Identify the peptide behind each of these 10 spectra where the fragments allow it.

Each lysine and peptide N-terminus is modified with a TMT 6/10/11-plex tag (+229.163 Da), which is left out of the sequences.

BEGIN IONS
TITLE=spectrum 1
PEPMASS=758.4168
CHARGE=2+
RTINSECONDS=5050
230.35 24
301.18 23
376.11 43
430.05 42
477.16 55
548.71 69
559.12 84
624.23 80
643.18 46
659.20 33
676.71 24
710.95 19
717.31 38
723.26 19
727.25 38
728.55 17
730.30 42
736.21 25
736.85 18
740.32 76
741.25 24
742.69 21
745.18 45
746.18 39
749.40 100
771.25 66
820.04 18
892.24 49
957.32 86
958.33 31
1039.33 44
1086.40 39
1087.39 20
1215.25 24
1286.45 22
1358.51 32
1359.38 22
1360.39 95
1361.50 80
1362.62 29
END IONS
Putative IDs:
#1 AEEWFFTK | confident, 99%
Peak labels: 301.18 = b1, 376.11 = y1, 430.05 = b2, 477.16 = y2, 559.12 = b3, 624.23 = y3, 745.18 = b4, 749.40 = prec-H2O^2+, 771.25 = y4, 892.24 = b5, 957.32 = y5, 958.33 = y5 iso1, 1039.33 = b6, 1086.40 = y6, 1087.39 = y6 iso1

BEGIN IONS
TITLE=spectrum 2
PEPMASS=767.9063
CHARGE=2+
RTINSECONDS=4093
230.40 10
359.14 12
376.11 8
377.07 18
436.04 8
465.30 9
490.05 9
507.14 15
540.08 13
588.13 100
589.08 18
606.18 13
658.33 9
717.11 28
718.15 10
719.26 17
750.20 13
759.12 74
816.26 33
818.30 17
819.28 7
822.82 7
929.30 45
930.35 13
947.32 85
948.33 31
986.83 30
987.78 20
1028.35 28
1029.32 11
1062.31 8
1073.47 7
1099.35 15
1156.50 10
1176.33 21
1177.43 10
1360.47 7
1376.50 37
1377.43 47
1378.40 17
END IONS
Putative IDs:
#1 ENDEVLVAGFGR | confident, 99%
Peak labels: 359.14 = b1, 436.04 = y4, 490.05 = y5-NH3, 507.14 = y5, 588.13 = b3, 589.08 = b3 iso1, 606.18 = y6, 717.11 = b4, 718.15 = b4 iso1, 719.26 = y7, 759.12 = prec-H2O^2+, 816.26 = b5, 818.30 = y8, 819.28 = y8 iso1, 929.30 = b6, 947.32 = y9, 948.33 = y9 iso1, 1028.35 = b7, 1029.32 = b7 iso1, 1062.31 = y10, 1099.35 = b8, 1156.50 = b9, 1176.33 = y11, 1177.43 = y11 iso1, 1360.47 = b11

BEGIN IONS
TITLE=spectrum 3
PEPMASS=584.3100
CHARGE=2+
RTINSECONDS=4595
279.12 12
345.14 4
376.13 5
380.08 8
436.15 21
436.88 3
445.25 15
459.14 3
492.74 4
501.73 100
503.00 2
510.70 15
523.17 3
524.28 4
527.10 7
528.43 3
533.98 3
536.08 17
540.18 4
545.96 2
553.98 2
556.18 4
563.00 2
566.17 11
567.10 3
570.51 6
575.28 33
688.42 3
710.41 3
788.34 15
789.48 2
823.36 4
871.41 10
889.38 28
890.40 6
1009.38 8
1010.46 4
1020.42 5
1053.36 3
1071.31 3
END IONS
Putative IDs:
#1 LSASSLTME | confident, 99%
Peak labels: 279.12 = y2, 380.08 = y3, 575.28 = prec-H2O^2+, 788.34 = b6, 789.48 = b6 iso1, 871.41 = b7-H2O, 889.38 = b7, 890.40 = b7 iso1, 1020.42 = b8

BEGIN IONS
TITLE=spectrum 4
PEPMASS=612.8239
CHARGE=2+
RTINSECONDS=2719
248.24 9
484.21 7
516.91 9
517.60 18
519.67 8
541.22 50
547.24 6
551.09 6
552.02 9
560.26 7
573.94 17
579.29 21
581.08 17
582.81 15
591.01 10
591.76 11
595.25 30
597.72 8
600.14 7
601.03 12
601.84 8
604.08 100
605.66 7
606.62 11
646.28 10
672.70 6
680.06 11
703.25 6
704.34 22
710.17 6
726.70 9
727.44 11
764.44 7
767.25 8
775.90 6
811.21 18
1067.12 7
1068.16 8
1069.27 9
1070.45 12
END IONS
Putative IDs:
#1 WYMGPVSR | doubtful, 35%
Peak labels: 579.29 = b2, 604.08 = prec-H2O^2+, 646.28 = y6, 710.17 = b3, 767.25 = b4

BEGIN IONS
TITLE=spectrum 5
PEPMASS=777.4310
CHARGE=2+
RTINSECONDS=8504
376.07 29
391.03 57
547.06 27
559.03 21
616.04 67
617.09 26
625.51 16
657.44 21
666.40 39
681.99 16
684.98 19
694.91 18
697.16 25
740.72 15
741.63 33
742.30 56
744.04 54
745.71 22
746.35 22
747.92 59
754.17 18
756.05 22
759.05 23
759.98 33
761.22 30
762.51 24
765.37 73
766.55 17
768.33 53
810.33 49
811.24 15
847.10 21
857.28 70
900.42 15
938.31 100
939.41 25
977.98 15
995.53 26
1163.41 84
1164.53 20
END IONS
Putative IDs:
#1 SSPPVLQGPAPAGF | leaning, 80%
Peak labels: 376.07 = a2, 391.03 = y4, 559.03 = y6, 616.04 = y7, 617.09 = y7 iso1, 697.16 = b5, 744.04 = y8, 768.33 = prec-H2O^2+, 810.33 = b6, 811.24 = b6 iso1, 857.28 = y9, 938.31 = b7, 939.41 = b7 iso1, 995.53 = b8, 1163.41 = b10, 1164.53 = b10 iso1

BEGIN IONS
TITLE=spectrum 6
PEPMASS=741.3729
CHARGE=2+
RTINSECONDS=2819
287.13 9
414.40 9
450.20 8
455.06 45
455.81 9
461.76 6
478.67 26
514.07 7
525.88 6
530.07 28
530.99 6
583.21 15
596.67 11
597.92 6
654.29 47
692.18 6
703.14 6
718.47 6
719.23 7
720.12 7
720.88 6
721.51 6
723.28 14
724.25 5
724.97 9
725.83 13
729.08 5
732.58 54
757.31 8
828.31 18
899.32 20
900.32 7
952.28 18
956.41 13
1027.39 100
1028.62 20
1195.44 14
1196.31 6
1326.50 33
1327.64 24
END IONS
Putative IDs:
#1 ANDGGLAAGAPAMH | confident, 99%
Peak labels: 287.13 = y2, 455.06 = y4, 530.07 = b3, 530.99 = b3 iso1, 583.21 = y6, 654.29 = y7, 732.58 = prec-H2O^2+, 757.31 = b6, 828.31 = b7, 899.32 = b8, 900.32 = b8 iso1, 952.28 = y11, 956.41 = b9, 1027.39 = b10, 1195.44 = b12, 1196.31 = b12 iso1, 1326.50 = b13, 1327.64 = b13 iso1

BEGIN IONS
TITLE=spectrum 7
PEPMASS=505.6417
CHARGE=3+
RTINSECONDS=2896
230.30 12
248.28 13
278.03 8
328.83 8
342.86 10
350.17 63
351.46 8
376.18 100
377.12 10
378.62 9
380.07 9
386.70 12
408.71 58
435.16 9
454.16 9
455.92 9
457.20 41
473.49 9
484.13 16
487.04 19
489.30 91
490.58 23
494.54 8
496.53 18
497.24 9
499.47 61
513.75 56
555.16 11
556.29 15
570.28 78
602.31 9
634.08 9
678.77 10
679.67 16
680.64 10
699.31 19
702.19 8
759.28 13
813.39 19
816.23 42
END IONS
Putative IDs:
#1 SHTFGGPLLK | confident, 99%
Peak labels: 278.03 = b3^2+, 350.17 = y4^2+, 351.46 = b4^2+, 376.18 = y1, 377.12 = y1 iso1, 378.62 = y5^2+, 380.07 = b5^2+, 408.71 = b6^2+, 454.16 = b2, 457.20 = b7^2+, 489.30 = y2, 499.47 = prec-H2O^3+, 513.75 = b8^2+, 555.16 = b3, 570.28 = b9^2+, 602.31 = y3, 699.31 = y4, 702.19 = b4, 759.28 = b5, 813.39 = y6, 816.23 = b6

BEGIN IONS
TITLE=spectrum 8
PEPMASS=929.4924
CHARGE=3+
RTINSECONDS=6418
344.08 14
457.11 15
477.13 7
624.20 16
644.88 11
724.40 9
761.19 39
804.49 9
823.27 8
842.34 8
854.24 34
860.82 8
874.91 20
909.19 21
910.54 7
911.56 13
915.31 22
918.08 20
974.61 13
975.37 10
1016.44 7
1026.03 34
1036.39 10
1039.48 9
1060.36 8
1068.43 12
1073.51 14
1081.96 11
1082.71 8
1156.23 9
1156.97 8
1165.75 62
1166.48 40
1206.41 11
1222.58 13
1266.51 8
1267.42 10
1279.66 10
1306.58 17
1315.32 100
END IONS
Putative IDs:
#1 NLPGLVQEGEPFSEEATLFTK with a sodium ion in place of a proton (+21.982 Da) (unlocalised) | fairly confident, 90%
Peak labels: 344.08 = b1, 457.11 = b2, 477.13 = y2, 624.20 = y3, 724.40 = b5, 761.19 = y11^2+, 823.27 = b6, 854.24 = y13^2+, 909.19 = y6 or y14-H2O^2+, 1016.44 = b17-H2O^2+, 1060.36 = y7, 1081.96 = b18^2+, 1165.75 = y19^2+, 1206.41 = b20^2+, 1222.58 = y20^2+, 1266.51 = b10

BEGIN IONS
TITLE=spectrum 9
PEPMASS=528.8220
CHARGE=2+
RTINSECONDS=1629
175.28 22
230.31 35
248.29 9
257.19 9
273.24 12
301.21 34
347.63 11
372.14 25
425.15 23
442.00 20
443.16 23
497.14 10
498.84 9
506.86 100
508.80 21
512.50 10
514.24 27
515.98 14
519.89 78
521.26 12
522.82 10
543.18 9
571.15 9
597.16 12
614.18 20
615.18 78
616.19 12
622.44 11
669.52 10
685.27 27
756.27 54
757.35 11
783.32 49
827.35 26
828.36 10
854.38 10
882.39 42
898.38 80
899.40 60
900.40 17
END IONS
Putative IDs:
#1 AAAATPAVR | confident, 99%
Peak labels: 301.21 = b1, 372.14 = b2, 425.15 = b3-H2O or y4-NH3, 443.16 = b3, 514.24 = b4, 519.89 = prec-H2O^2+, 543.18 = y5, 597.16 = b5-H2O or y6-NH3, 614.18 = y6, 615.18 = b5, 616.19 = b5 iso1, 685.27 = y7, 756.27 = y8, 757.35 = y8 iso1, 783.32 = b7, 854.38 = a8, 882.39 = b8

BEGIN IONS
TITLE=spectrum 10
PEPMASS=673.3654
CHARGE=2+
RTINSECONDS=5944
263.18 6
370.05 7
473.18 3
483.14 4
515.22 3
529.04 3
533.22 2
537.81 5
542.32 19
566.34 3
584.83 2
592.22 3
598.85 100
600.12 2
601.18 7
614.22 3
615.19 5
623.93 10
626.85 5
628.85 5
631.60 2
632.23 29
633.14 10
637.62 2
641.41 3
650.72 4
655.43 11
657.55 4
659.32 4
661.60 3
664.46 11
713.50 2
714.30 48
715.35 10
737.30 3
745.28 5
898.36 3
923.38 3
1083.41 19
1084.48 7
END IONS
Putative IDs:
#1 EIELPSGQLM | leaning, 80%
Peak labels: 601.18 = b3, 614.22 = y6-H2O, 615.19 = y6-NH3, 632.23 = y6, 633.14 = y6 iso1, 664.46 = prec-H2O^2+, 714.30 = b4, 715.35 = b4 iso1, 745.28 = y7, 898.36 = b6, 1083.41 = b8, 1084.48 = b8 iso1

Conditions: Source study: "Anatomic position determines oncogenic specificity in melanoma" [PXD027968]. Biological source: Homo sapiens. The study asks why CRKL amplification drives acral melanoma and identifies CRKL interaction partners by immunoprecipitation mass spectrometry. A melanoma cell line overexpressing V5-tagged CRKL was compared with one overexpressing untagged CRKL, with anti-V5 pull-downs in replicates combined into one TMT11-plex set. The proteins had been digested by trypsin. The measurements used Orbitrap Fusion Lumos as the mass spectrometer and CID for fragmentation. Low-resolution MS/MS; allow 0.5 m/z on fragment masses.